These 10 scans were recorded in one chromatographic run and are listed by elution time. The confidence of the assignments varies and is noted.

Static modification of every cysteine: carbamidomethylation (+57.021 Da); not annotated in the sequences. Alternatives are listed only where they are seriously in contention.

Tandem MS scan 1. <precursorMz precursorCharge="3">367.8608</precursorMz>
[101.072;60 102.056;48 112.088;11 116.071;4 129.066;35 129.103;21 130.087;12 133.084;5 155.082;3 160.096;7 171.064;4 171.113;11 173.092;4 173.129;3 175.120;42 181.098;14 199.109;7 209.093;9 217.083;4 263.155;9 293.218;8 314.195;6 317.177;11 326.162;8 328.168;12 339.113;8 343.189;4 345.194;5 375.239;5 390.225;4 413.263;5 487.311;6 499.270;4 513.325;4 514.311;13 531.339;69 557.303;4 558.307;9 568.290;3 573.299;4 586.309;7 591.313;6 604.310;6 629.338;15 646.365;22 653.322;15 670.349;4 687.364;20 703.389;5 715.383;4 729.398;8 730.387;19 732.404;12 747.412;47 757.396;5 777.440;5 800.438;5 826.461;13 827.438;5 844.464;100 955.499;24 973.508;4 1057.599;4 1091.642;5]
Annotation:
844.46 → y7
531.34 → y4
101.07 → a2
102.06 → imm. E
747.41 → y6
175.12 → y1
129.07 → b2
955.50 → y8-H2O
646.37 → y5
730.39 → y6-NH3
629.34 → y5-NH3
181.10 → int. PT-H2O
826.46 → y7-H2O
514.31 → y4-NH3
112.09 → imm. R-NH3
171.11 → int. PT-CO
729.40 → y6-H2O
199.11 → int. PT
314.20 → y2-NH3
827.44 → y7-NH3
413.26 → y3-NH3
973.51 → y8
217.08 → int. TD
513.33 → y4-H2O
Top hit: GAEPTDTVRR
Assignment confidence: 99%
Modified residues: none
Calculated mass: 1100.5574 Da
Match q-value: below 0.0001
Neutral mass: 1100.561 Da

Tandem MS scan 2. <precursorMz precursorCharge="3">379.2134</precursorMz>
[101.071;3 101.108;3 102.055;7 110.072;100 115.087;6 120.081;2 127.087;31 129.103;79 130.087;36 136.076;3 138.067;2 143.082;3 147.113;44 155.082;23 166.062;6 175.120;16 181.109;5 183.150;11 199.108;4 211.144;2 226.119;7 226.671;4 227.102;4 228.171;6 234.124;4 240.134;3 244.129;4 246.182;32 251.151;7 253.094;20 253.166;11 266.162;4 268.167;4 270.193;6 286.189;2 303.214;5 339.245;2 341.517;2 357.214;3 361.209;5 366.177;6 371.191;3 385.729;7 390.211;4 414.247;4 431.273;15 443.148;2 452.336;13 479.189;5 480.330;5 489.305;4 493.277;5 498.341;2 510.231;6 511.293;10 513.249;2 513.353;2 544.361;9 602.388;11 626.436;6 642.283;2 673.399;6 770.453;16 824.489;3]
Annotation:
110.07 → imm. H
770.45 → y6
175.12 → y1
431.27 → y3
544.36 → y4
251.15 → b2
102.06 → imm. E
385.73 → y6(2+)
366.18 → b3
673.40 → y5
479.19 → int. HDPE
303.21 → y2
414.25 → y3-NH3
371.19 → int. ELQ
101.11 → imm. K
101.07 → imm. Q
341.52 → y8(3+)
286.19 → y2-NH3
Top hit: IHDPELQKR
Assignment confidence: 99%
Modified residues: none
Calculated mass: 1134.6146 Da
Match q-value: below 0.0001
Neutral mass: 1134.618 Da
Likely co-fragmented peptide: GPLKDVK [z=2] - y1 147.11, b2 155.08, y2 246.18, b3 268.17, y3 361.21, y4 489.31, y5 602.39

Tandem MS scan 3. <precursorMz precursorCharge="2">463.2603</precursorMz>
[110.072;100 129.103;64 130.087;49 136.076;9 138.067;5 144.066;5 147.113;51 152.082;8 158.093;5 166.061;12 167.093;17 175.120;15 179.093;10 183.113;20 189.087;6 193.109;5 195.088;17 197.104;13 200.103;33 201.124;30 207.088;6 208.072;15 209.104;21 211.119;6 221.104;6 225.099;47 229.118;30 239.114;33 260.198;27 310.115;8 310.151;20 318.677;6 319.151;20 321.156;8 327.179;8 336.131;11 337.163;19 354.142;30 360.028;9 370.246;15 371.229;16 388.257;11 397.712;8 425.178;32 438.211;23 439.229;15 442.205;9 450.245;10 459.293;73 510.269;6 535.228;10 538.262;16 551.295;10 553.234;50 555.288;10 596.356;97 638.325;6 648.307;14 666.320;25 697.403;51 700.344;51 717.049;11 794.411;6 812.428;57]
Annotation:
110.07 → imm. H
596.36 → y5
459.29 → y4
129.10 → y1-H2O
812.43 → y7
697.40 → y6
147.11 → y1
130.09 → y1-NH3
200.10 → int. AQ
239.11 → int. TH
425.18 → int. DTHA
354.14 → int. DTH
229.12 → b2
201.12 → a2
260.20 → y2
666.32 → b6
438.21 → int. THAQ
209.10 → int. HA
310.15 → int. THA
337.16 → int. HAQ
538.26 → b5
371.23 → y3-NH3
370.25 → y3-H2O
648.31 → b6-H2O
336.13 → int. DTH-H2O
388.26 → y3
450.25 → int. HAQI
397.71 → y7-H2O(2+)
638.33 → a6
221.10 → int. TH-H2O
510.27 → a5
794.41 → y7-H2O
211.12 → int. TH-CO
Top hit: IDTHAQIK
Assignment confidence: 99%
Modified residues: none
Calculated mass: 924.5029 Da
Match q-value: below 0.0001
Neutral mass: 924.506 Da

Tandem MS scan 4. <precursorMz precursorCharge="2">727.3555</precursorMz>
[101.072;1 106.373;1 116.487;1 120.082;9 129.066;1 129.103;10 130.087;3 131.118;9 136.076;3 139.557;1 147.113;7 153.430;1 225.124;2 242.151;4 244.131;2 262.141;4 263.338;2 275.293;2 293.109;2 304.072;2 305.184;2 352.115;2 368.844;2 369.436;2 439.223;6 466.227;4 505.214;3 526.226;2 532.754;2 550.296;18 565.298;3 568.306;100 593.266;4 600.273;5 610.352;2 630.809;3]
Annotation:
129.10 → y1-H2O
120.08 → imm. F
147.11 → y1
466.23 → y4
242.15 → b2
262.14 → y2
565.30 → y5
130.09 → y1-NH3
225.12 → b2-NH3
244.13 → y2-H2O
101.07 → imm. Q
Top hit: IQQEM[Oxidation]DKVGFDK
Assignment confidence: 90%
Modified residues: oxidation on M5
Calculated mass: 1452.6919 Da
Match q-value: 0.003
Neutral mass: 1452.696 Da

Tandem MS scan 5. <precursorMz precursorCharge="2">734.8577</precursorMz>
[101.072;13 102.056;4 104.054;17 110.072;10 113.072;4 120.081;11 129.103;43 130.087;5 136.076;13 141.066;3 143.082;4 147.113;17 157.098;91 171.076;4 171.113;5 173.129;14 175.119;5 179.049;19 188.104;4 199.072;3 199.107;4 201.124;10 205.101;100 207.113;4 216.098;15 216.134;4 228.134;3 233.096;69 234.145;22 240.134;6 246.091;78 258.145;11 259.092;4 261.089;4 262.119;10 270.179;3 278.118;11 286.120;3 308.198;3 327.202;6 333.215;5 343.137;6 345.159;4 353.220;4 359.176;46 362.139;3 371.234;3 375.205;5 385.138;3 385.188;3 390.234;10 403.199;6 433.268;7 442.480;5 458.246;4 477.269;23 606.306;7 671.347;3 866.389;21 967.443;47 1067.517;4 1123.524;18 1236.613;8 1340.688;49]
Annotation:
205.10 → a2
157.10 → int. GV
233.10 → b2
967.44 → y9
359.18 → y7-H2O(2+)
129.10 → y1-H2O
477.27 → y5
234.15 → y2
866.39 → y8
1123.52 → y11
147.11 → y1
104.05 → imm. M
173.13 → int. VT-CO
258.15 → int. GVT
390.23 → y4
201.12 → int. VT
1236.61 → y12
606.31 → y6
240.13 → int. GVT-H2O
403.20 → b4
130.09 → y1-NH3
171.11 → int. LG
375.21 → a4
333.22 → y3
259.09 → int. EE
216.13 → y2-H2O
102.06 → imm. E
261.09 → int. ME
385.19 → b4-H2O
362.14 → int. TME
270.18 → int. LGV
Top hit: TMLGVTMEESGVSK
Assignment confidence: 99%
Modified residues: none
Calculated mass: 1467.6949 Da
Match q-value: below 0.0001
Neutral mass: 1467.701 Da

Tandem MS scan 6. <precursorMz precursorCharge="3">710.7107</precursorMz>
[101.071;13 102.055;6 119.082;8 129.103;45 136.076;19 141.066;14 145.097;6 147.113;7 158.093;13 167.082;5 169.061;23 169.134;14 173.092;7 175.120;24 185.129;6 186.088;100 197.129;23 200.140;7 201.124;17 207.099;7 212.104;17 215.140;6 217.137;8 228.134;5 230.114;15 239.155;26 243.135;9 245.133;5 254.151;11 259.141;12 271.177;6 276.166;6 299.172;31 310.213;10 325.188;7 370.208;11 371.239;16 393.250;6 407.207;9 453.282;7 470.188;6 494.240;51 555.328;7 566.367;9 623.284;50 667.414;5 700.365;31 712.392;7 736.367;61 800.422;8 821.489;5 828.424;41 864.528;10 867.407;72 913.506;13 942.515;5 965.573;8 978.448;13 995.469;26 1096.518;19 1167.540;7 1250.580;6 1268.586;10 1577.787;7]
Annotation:
129.10 → y1-H2O
828.42 → b7
700.37 → b6
201.12 → a2
101.07 → imm. Q
800.42 → a7
200.14 → y2-H2O
147.11 → y1
102.06 → imm. E
942.52 → y16-H2O(2+)
Top hit: DISRLDQIPNEEIEFLAK
Assignment confidence: 60%
Neutral mass: 2129.110 Da
Likely co-fragmented peptide: ANIAGKPVITATQMLESMTR [z=3] - y1 175.12, b2 186.09, y2 276.17, b3 299.17, b4 370.21, y3 407.21, y4 494.24, b6 555.33, y5 623.28, y6 736.37, b9 864.53, y7 867.41, b10 965.57, y8 995.47, y9 1096.52

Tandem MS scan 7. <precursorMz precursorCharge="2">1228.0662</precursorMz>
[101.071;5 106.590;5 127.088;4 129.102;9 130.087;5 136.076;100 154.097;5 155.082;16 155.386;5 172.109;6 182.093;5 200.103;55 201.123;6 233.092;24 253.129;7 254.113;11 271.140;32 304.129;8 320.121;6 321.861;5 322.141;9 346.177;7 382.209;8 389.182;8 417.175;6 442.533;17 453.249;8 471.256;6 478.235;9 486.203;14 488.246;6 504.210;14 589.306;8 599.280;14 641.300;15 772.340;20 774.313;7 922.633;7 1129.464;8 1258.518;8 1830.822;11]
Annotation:
136.08 → imm. Y
200.10 → b2
271.14 → b3
772.34 → y6
641.30 → y5
504.21 → b5-NH3
254.11 → b3-NH3
478.24 → y4
129.10 → y1-H2O
322.14 → int. AYS
1258.52 → y10
1129.46 → y9
304.13 → int. AYS-H2O
253.13 → b3-H2O
172.11 → a2
201.12 → int. SL
417.18 → b4-NH3
182.09 → b2-H2O
130.09 → y1-NH3
101.07 → a1
Top hit: QAAYSLISSYLENNEMYEAMK
Assignment confidence: 90%
Modified residues: none
Calculated mass: 2454.1083 Da
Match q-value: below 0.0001
Neutral mass: 2454.118 Da

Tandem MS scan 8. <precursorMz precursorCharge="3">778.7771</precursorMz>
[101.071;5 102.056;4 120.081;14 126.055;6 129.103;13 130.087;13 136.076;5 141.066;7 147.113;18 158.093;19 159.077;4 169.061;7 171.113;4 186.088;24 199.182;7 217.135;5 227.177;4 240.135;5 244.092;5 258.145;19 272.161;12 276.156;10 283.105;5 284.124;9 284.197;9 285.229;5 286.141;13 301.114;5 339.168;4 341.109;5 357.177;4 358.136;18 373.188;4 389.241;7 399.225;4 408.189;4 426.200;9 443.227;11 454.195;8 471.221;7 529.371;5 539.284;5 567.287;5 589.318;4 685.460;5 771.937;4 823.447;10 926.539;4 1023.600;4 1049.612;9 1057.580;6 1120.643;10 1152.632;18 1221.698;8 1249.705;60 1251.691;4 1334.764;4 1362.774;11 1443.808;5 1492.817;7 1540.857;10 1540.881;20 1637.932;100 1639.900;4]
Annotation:
1637.93 → y14
186.09 → b2
1540.88 → y13
258.15 → y2-H2O
158.09 → a2
147.11 → y1
358.14 → b4
120.08 → imm. F
130.09 → y1-NH3
286.14 → int. DGI
129.10 → y1-H2O
443.23 → a5
276.16 → y2
284.20 → int. GIL
454.20 → b5-NH3
389.24 → y3
169.06 → b2-NH3
199.18 → int. IL-CO
471.22 → b5
283.11 → b3-H2O
244.09 → int. ADG
301.11 → b3
1443.81 → y12
341.11 → b4-NH3
589.32 → y5
171.11 → int. GI
102.06 → imm. E
227.18 → int. IL
357.18 → int. ADGI
399.23 → int. DGIL
Top hit: NADGILIPPPLRFDILAEIEK
Assignment confidence: 99%
Modified residues: none
Calculated mass: 2333.2995 Da
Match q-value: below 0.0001
Neutral mass: 2333.309 Da

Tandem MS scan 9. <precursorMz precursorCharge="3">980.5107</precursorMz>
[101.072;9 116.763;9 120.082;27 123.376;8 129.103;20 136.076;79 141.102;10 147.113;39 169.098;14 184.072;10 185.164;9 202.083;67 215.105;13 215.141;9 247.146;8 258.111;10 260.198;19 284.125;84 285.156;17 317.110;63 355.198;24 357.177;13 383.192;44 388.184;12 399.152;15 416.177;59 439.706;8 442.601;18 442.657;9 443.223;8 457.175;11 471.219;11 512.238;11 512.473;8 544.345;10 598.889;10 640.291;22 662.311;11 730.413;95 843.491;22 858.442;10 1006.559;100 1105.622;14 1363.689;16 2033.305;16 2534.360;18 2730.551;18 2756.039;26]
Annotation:
1006.56 → y9
730.41 → y7
284.13 → int. PAD
136.08 → imm. Y
202.08 → b2
317.11 → b3
416.18 → b4
383.19 → int. PADV
147.11 → y1
120.08 → imm. F
843.49 → y8
640.29 → int. PADVEQ
129.10 → y1-H2O
260.20 → y2
285.16 → int. NGL
1363.69 → b13
399.15 → b4-NH3
1105.62 → y10
169.10 → int. PA
357.18 → int. VEQ
215.11 → int. DV
388.18 → a4
662.31 → b6
512.24 → int. PADVE
184.07 → b2-H2O
544.35 → y5
141.10 → int. PA-CO
858.44 → b8-H2O
258.11 → int. EQ
101.07 → imm. Q
215.14 → int. TI
247.15 → int. VF
Top hit: NSDVVFTIVGYPADVEQVYLGENGLIK
Assignment confidence: 90%
Modified residues: none
Calculated mass: 2938.4964 Da
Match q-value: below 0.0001
Neutral mass: 2938.510 Da

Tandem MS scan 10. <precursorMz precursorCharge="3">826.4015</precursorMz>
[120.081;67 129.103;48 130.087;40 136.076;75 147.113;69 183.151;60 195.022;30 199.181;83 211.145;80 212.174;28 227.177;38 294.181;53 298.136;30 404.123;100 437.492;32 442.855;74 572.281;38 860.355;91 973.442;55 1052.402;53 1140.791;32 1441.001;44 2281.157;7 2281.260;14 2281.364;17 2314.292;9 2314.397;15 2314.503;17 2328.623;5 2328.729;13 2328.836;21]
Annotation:
404.12 → int. CQD
860.36 → y6
199.18 → a2
211.15 → int. LP
136.08 → imm. Y
147.11 → y1
120.08 → imm. F
183.15 → int. LP-CO
973.44 → y7
294.18 → y2
129.10 → y1-H2O
130.09 → y1-NH3
572.28 → y4
227.18 → b2
Top hit: LLPLFSMDMDDLLLCQDYFK
Assignment confidence: 90%
Modified residues: only the fixed ones
Calculated mass: 2476.1728 Da
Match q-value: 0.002
Neutral mass: 2476.183 Da

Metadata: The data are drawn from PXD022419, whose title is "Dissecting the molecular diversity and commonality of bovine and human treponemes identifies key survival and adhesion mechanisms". Conditions of this sample: material: cell pellet. The digest was prepared with trypsin. Instrument = Q Exactive.